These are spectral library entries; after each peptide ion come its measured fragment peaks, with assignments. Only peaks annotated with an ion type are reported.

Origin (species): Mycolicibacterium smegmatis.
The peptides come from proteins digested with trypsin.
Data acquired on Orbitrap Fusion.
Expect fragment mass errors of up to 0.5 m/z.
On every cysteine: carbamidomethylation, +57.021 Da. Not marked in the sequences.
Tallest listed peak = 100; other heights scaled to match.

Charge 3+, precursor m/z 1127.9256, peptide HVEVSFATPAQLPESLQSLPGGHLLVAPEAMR
175.10	42	y1
209.21	60	a2
237.21	70	b2
348.15	45	b3-H2O
366.18	52	b3
465.28	35	b4
524.32	27	a5
534.27	45	b5-H2O
603.28	56	y5
604.35	26	y5 iso1
674.45	100	y6
675.43	36	y6 iso1
770.38	38	b7
773.43	40	y7
853.51	29	b8-H2O
871.45	49	b8
872.47	29	b8 iso1
999.64	32	y9
1039.69	29	b10
1049.40	27	y30(3+)
1051.73	27	y20(2+)
1070.24	33	b31(3+)
1167.62	41	b11
1256.27	54	y24(2+)
1280.72	33	b12
1347.77	78	y13
Match confidence: 0.99

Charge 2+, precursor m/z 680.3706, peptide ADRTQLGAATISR
157.05	14	y1-H2O
175.16	67	y1
187.04	7	b2
245.13	7	y2-NH3
262.14	9	y2
338.23	9	y7(2+)
343.22	20	b3
427.25	8	b4-NH3
587.39	52	y11(2+)
671.45	100	prec-H2O(2+)
675.39	21	y7
788.41	27	y8
813.48	13	b8
856.60	7	a9
884.44	7	b9
916.46	11	y9
985.59	14	b10
1017.68	21	y10
1098.59	9	b11
1185.65	8	b12
Match confidence: 0.99

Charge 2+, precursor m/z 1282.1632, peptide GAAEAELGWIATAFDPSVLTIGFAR
159.25	29	W immonium
175.13	56	y1
200.13	17	b3
229.15	16	y2-NH3
329.22	23	b4
450.24	37	y4
511.21	21	b6-H2O
529.27	22	b6
642.26	19	b7
777.48	21	y7
783.47	18	y15(2+)
885.52	15	b9
1060.62	100	y10
1061.61	78	y10 iso1
1175.64	18	y11
1322.68	16	y12
Match confidence: 0.99

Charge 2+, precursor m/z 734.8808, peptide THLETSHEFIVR
157.10	9	y1-H2O
175.12	44	y1
211.15	12	a2
221.13	6	b2-H2O
222.08	13	b2-NH3
239.11	100	b2
334.29	8	b3-H2O
352.16	27	b3
481.20	7	b4
494.83	9	y8(2+)
534.34	16	y4
684.48	16	y11(2+)
726.09	15	prec-H2O(2+)
800.48	9	y6
887.49	18	y7
988.59	27	y8
989.45	8	y8 iso1
1099.53	8	y9-H2O
1117.61	67	y9
1118.57	17	y9 iso1
1212.55	6	y10-H2O
1230.73	43	y10
1231.77	10	y10 iso1
Match confidence: 0.98

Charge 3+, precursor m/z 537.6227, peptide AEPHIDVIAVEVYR
136.09	40	Y immonium
173.12	14	a2
175.09	53	y1
183.11	10	b2-H2O
201.10	30	b2
321.20	15	y2-NH3
338.27	24	y2
435.27	11	b4
437.31	46	y3
548.35	31	b5
549.39	15	b5 iso1
566.24	100	y4
567.28	28	y4 iso1
663.31	27	b6
664.37	10	b6 iso1
665.41	44	y5
666.37	17	y5 iso1
736.44	70	y6
737.39	34	y6 iso1
762.38	47	b7
763.41	24	b7 iso1
875.46	15	b8
946.49	12	b9
Match confidence: 0.99